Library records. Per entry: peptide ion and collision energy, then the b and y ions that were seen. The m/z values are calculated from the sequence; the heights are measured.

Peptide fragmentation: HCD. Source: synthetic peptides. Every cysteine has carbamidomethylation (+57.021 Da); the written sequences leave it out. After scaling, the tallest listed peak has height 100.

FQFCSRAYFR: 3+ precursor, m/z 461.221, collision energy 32
175.12	8	y1
276.13	7	b2
322.19	2	y2
400.21	5	y6++
480.23	12	y7++
485.25	2	y3
553.76	100	y8++
556.29	5	y4
617.79	39	y9++

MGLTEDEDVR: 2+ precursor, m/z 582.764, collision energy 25
175.12	9	y1
189.07	35	b2
274.19	36	y2
302.15	27	b3
389.21	4	y3
403.20	13	b4
432.19	5	y7++
488.73	17	y8++
517.24	3	y9++
518.26	4	y4
532.24	3	b5
633.28	32	y5
762.33	46	y6
863.37	100	y7
891.34	8	b8
976.46	18	y8
1033.48	46	y9

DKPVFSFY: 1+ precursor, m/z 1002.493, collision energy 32
182.08	8	y1
244.13	38	b2
329.15	68	y2
341.18	16	b3
416.18	12	y3
440.25	36	b4
563.25	25	y4
587.32	43	b5
674.35	29	b6
759.37	100	y6
821.42	21	b7
887.47	18	y7

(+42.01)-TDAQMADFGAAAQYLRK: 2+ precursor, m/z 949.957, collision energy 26
147.11	5	y1
259.09	6	b2
303.21	16	y2
330.13	100	b3
416.30	12	y3
458.19	88	b4
562.81	14	y10++
579.36	20	y4
589.23	67	b5
620.33	5	y11++
655.85	12	y12++
660.27	33	b6
707.42	16	y5
721.37	20	y13++
775.29	17	b7
778.46	24	y6
785.40	15	y14++
820.91	44	y15++
849.49	33	y7
878.43	15	y16++
920.53	15	y8
922.36	10	b8
977.55	62	y9
979.38	10	b9
1050.42	6	b10
1121.46	3	b11
1124.62	53	y10
1239.65	41	y11
1310.69	44	y12
1441.73	21	y13
1483.62	2	b14
1569.78	4	y14
1752.80	1	b16

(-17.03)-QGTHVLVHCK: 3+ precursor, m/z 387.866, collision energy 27
147.11	14	y1
169.06	4	b2
222.60	38	y3++
270.11	2	b3
272.14	12	y4++
307.14	50	y2
328.68	14	y5++
378.22	16	y6++
407.17	45	b4
428.23	6	b8++
444.20	100	y3
446.74	22	y7++
497.27	4	y8++
506.24	88	b5
508.24	8	b9++
525.78	3	y9++
543.27	33	y4
619.32	80	b6
656.35	10	y5
718.39	18	b7
755.42	4	y6

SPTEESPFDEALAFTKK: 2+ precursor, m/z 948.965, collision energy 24
376.26	25	y3
415.18	25	b4
523.32	25	y4
544.22	75	b5
594.36	25	y5
631.26	50	b6
856.92	25	y15++
905.45	25	y16++
907.52	25	y8
1266.67	100	y11
1353.70	75	y12

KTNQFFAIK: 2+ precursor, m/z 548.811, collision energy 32
147.11	100	y1
230.15	3	b2
260.20	45	y2
331.23	43	y3
344.19	16	b3
419.22	3	b7++
472.25	10	b4
478.30	36	y4
619.32	14	b5
625.37	45	y5
753.43	88	y6
766.39	14	b6
837.43	43	b7
950.51	12	b8

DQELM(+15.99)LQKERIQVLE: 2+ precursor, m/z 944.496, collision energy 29
244.09	62	b2
261.14	12	y2
373.14	100	b3
486.22	44	b4
488.27	6	y4
628.37	12	y10++
633.25	31	b5
644.32	12	b10++
700.86	12	b11++
701.89	19	y11++
746.34	19	b6
757.46	38	y6
758.43	31	y12++
764.89	81	b12++
814.43	94	b13++
822.95	19	y13++
870.97	69	b14++
874.40	6	b7
886.50	44	y7
886.98	38	y14++
1014.59	50	y8
1142.65	44	y9
1255.74	38	y10
1402.77	12	y11

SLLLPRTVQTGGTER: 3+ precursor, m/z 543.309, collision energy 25
201.12	32	b2
314.21	23	b3
427.29	3	b4
519.25	3	y5
601.32	98	y11++
620.30	5	y6
657.86	45	y12++
714.40	100	y13++
748.36	2	y7

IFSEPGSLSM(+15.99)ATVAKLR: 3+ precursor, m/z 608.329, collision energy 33
175.12	11	y1
261.16	19	b2
288.20	11	y2
348.19	6	b3
416.30	4	y3
453.27	1	y8++
477.23	1	b4
487.34	11	y4
496.78	3	y9++
553.32	2	y10++
586.40	5	y5
596.84	6	y11++
625.35	7	y12++
673.88	100	y13++
687.45	9	y6
758.49	12	y7
781.91	8	y15++
855.45	4	y16++
905.52	5	y8
992.56	15	y9
1105.64	4	y10
1192.67	2	y11
1249.69	4	y12
1346.75	5	y13

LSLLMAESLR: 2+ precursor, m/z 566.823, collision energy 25
175.12	3	y1
201.12	20	b2
288.20	2	y2
314.21	32	b3
353.68	2	y6++
375.24	9	y3
410.22	3	y7++
427.29	15	b4
466.77	11	y8++
504.28	17	y4
510.28	2	y9++
558.33	6	b5
575.31	55	y5
629.37	2	b6
706.36	100	y6
819.44	48	y7
932.52	22	y8
1019.56	14	y9

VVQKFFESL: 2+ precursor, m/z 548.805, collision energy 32
132.10	66	y1
199.14	62	b2
219.13	100	y2
327.20	20	b3
348.18	6	y3
455.30	7	b4
495.24	8	y4
602.37	21	b5
642.31	7	y5
770.41	51	y6
878.48	18	b7
898.47	60	y7
965.51	4	b8
997.54	21	y8